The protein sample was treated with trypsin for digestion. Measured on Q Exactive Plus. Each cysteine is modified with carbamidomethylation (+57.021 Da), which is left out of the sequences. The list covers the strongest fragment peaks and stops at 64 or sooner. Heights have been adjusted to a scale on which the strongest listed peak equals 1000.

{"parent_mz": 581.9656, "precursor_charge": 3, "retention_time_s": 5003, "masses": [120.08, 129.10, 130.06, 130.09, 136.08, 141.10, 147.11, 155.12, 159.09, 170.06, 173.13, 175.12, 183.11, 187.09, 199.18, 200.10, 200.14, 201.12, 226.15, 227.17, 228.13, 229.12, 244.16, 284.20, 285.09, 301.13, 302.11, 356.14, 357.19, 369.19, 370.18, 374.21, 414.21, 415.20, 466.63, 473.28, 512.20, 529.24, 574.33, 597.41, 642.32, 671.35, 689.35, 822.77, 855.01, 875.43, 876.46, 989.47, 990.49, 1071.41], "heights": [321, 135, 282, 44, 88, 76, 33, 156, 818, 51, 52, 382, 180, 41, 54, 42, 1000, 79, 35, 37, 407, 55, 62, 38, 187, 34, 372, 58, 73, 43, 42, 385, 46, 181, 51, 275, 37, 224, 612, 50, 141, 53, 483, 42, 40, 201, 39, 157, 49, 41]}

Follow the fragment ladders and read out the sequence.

Taking the precursor at m/z 581.9656 with its charge of 3+, we get a neutral mass of 1742.875 Da.

Series: y; read from: C-terminus; start: water plus a proton (19.018):
y1 175.12: +156.10 = R
y3 374.21: +199.09 = perhaps A + Q (order unknown)
y4 473.28: +99.07 = V
y5 574.33: +101.05 = T
y6 689.35: +115.02 = D
y7 875.43: +186.08 = W
y8 989.47: +114.04 = N
Remainder from the last y ion to MH+: 754.41 = a stretch of undetermined residues

b-ion ladder, read starting at the N-terminus, from a single proton (1.007):
b2 228.13: +227.12 = perhaps A + R, or L/I + N, or Q + V (order unknown)
b3 414.21: +186.08 = W
b4 529.24: +115.03 = D
b5 642.32: +113.08 = L/I

Joining the ladders at b 642.32 and y 989.47: 113.10 = L/I

Partial sequence: [227.12]WDLLNWDTV[199.09]R. Mass does not tell L from I, so L stands for either.

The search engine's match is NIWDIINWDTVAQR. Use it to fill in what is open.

227.12 Da is NI, whose residues add up to 227.127.
199.09 Da is AQ, whose residues add up to 199.096.
The whole peptide comes to 1742.874 Da, against 1742.875 measured.

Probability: 99%
Fragment assignments:
Imm-W 159.09
internal TV-CO 173.13
y1 175.12
internal TV-H2O 183.11
internal II-CO 199.18
internal AQ 200.10
a2 200.14
internal TV 201.12
internal II 227.17
b2 228.13
internal DI 229.12
internal NW 301.13
internal WD 302.11
y3-NH3 357.19
y3 374.21
b3 414.21
internal IWD 415.20
y4 473.28
b4 529.24
y5 574.33
b5 642.32
y6-H2O 671.35
y6 689.35
y7 875.43
y8 989.47